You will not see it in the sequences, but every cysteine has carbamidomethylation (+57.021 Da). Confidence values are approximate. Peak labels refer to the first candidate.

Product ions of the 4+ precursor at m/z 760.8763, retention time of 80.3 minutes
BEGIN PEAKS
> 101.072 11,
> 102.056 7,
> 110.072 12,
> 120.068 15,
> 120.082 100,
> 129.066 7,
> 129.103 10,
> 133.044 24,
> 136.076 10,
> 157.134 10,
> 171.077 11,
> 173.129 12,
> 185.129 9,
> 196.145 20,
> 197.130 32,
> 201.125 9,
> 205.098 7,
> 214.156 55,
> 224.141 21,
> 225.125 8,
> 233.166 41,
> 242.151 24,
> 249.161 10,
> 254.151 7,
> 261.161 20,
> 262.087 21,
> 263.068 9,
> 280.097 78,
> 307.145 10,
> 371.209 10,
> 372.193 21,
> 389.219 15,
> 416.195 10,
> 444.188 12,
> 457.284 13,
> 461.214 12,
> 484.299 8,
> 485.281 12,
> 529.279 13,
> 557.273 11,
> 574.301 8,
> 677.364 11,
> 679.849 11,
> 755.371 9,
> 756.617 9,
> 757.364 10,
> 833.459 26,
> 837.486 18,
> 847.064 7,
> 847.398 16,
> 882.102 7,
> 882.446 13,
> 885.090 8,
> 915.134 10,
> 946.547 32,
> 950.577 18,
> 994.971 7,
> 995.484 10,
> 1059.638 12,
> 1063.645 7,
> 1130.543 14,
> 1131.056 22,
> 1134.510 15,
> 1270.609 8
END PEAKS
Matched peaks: y1 +T 120.068, y2 +C 280.097, y18 2+ 1134.510, y21 3+ +ATV 847.064, b2 +QL 242.151, b3 +F 389.219, y1-H2O 102.056, y2-H2O 262.087, b2-H2O 224.141, b2-NH3 225.125, b3-H2O 371.209, b3-NH3 372.193, b4-H2O 484.299, b4-NH3 485.281, a1 101.072, a2 214.156, p-NH3 4+ 756.617, int IA-CO 157.134, int TV-CO 173.129, int IA 185.129, int TV 201.125, int LF-CO 233.166, int LF 261.161, int QWT 416.195, imm. H 110.072, imm. F 120.082, imm. C(cam) 133.044, y21 3+ 13C 847.398
Leading candidate: QLFIATVTETEKQWTTHFKEDQVCT
Chance of being right: 0.90
Calculated monoisotopic mass: 3039.4648 Da
Backbone bonds with an ion: 6 of 24
Observed mass: 3039.476 Da
Residues the ladder does not order: Q1-L2, A5-V7, T8-V23

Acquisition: Sample from Homo sapiens. The sample: extract: whole proteome; method: triplex SILAC (light/medium/heavy), basic reversed-phase fractionation, Q Exactive; silac mix: light DMSO, medium lenalidomide 1 uM, heavy lenalidomide 10 uM; fraction: 14. The experiment used HCD for fragmentation.